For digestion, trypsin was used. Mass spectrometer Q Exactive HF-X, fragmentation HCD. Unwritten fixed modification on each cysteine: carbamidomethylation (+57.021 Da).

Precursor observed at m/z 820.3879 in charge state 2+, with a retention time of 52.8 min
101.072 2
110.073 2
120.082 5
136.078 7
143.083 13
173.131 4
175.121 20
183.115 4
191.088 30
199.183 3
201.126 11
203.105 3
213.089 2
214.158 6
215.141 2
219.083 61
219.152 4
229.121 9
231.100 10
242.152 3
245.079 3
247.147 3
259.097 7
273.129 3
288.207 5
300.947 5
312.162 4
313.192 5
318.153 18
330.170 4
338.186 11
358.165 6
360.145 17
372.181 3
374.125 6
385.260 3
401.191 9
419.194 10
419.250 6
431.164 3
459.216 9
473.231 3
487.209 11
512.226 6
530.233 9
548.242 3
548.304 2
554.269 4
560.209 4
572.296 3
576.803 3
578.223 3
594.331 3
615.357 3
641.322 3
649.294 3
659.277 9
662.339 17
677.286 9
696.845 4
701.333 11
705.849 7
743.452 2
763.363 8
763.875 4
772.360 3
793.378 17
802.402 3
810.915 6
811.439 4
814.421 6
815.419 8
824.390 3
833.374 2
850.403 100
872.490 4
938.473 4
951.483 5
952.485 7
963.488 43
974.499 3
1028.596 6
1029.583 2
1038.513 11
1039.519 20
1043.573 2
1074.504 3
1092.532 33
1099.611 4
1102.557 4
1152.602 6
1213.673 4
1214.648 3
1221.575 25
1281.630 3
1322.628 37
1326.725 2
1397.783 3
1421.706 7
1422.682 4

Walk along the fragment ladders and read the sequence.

Precursor record: m/z 820.3879 | charge 2+ | neutral mass 1638.761 Da.

Here is the y series, read from the C-terminus and starting from water plus a proton (19.018):
y1 175.121: +156.103 = R
y2 288.207: +113.086 = L/I
y3 419.250: +131.043 = M
y5 662.339: +243.089 = a mass that would fit D + Q, or E + N, or G + W
y6 793.378: +131.039 = M
y7 850.403: +57.025 = G
y8 963.488: +113.085 = L/I
y9 1092.532: +129.044 = E
y10 1221.575: +129.043 = E
y11 1322.628: +101.053 = T
y12 1421.706: +99.078 = V
MH+ - last y ion: 218.06 = a mass that would fit A + M(+15.99), or M + S

With a proton (1.007) as the starting point, the b ladder from the N-terminus reads:
b2 219.083: +218.076 = a mass that would fit A + M(+15.99), or M + S
b3 318.153: +99.070 = V
b5 548.242: +230.089 = a mass that would fit E + T, or M + V
b6 677.286: +129.044 = E

Partial sequence: [gap 218.076]VTEELGM[gap 243.089]MLR. Read L as L or I.

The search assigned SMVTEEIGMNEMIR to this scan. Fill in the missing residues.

218.076: SM, 218.073 by calculation
243.089: NE, 243.086 by calculation
The peptide's calculated mass is 1638.742 Da.

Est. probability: 99%
Ion assignments: 173.131 is int VT-CO | 175.121 is y1 | 183.115 is int VT-H2O | 191.088 is a2 | 201.126 is int VT | 203.105 is int TE-CO | 213.089 is int TE-H2O | 219.083 is b2 | 231.100 is int TE | 259.097 is int EE | 288.207 is y2 | 312.162 is int VTE-H2O | 318.153 is b3 | 330.170 is int VTE | 360.145 is int TEE | 372.181 is int EEI | 401.191 is b4-H2O | 419.250 is y3 | 459.216 is int VTEE | 473.231 is int TEEI | 530.233 is b5-H2O | 548.242 is b5 | 649.294 is a6 | 659.277 is b6-H2O | 662.339 is y5 | 677.286 is b6 | 772.360 is b7-H2O | 793.378 is y6 | 833.374 is y7-NH3 | 850.403 is y7 | 963.488 is y8 | 1092.532 is y9 | 1221.575 is y10 | 1322.628 is y11 | 1421.706 is y12
Probably mixed in: IDEEISHIFSEYR (2+), giving 229.121 is b2 | 338.186 is y2 | 358.165 is b3 | 487.209 is b4 | 701.333 is y5 | 814.421 is y6 | 824.390 is b7 | 951.483 is y7 | 1038.513 is y8